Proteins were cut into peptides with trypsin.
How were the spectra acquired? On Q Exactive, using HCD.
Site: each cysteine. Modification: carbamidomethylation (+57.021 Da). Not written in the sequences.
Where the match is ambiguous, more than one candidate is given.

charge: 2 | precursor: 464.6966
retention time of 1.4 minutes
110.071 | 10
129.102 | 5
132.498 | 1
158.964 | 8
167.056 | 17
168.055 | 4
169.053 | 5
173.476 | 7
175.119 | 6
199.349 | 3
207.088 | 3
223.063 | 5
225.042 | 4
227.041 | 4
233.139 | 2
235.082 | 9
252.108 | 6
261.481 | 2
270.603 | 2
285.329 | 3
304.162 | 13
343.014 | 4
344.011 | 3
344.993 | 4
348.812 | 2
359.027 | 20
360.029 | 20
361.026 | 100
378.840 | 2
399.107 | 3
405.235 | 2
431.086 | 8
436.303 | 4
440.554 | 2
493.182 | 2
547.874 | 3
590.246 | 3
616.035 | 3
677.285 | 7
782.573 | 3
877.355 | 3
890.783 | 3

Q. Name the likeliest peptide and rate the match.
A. NHSGNDER
Conf.: secure, 98%

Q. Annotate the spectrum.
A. 175.12 = y1, 304.16 = y2, 590.25 = y5, 677.29 = y6, 252.11 = b2, 235.08 = b2-NH3, 493.18 = b5-NH3, 110.07 = imm. H

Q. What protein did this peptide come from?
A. PHD finger protein 6 (PHF6, Q8IWS0), residues 328 to 335.

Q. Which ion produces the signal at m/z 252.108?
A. Peak at m/z 252.108, assigned b2: the first 2 residues (NH), charge 1+.

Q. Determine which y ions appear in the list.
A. y1, y2, y5 and y6.